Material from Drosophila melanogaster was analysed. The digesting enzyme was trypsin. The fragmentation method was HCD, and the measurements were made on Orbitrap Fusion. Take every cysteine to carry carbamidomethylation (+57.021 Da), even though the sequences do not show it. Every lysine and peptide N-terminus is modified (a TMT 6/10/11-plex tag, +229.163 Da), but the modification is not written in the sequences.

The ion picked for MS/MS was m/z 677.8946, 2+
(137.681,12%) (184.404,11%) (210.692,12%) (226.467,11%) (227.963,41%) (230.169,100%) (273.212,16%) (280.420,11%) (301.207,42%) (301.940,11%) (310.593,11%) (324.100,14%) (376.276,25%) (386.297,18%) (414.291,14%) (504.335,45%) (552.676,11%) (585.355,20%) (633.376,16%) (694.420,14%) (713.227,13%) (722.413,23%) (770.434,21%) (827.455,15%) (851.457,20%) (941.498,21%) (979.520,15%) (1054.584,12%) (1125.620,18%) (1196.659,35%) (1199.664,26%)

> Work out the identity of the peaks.
376.276: y1 +K; 504.335: y2 +Q; 633.376: y3 +E; 770.434: y4 +H; 827.455: y5 +G; 941.498: y6 +N; 1054.584: y7 +I; 301.207: b1 +A; 414.291: b2 +I; 585.355: b4 +NG; 722.413: b5 +H; 851.457: b6 +E; 979.520: b7 +Q; 273.212: a1; 386.297: a2; 694.420: a5; 230.169: cleaved tag

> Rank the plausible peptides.
AINGHEQK (high, 99%)